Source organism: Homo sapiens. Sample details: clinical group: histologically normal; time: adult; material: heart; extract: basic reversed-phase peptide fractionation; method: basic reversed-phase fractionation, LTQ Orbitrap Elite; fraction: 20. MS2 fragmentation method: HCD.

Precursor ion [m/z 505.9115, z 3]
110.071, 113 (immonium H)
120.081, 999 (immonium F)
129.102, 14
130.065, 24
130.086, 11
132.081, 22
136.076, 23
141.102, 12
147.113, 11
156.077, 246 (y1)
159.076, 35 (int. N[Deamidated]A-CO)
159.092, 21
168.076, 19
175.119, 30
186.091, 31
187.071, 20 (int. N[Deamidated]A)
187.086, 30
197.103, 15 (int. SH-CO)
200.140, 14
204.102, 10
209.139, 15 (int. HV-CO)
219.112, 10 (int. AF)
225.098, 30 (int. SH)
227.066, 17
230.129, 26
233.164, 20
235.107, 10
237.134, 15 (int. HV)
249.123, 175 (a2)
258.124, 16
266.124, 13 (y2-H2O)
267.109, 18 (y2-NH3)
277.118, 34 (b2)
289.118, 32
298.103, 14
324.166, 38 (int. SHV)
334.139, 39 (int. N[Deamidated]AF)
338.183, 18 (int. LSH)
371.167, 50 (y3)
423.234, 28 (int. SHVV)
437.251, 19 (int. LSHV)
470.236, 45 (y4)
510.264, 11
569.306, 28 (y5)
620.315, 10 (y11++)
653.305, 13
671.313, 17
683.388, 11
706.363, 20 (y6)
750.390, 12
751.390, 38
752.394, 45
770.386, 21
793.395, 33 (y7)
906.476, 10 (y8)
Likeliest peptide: FEN[Deamidated]AFLSHVVSQH
Assignment confidence: 0.99
Other possibilities: none close
Formula: C69H98N18O21
Error: -1.8 ppm
From protein: ATP synthase F(1) complex subunit alpha, mitochondrial (ATP5F1A, P25705)
Organism: Homo sapiens
Neutral mass: 1514.713 Da
Order taken from the database: F1-E2, N3-F5, S11-Q12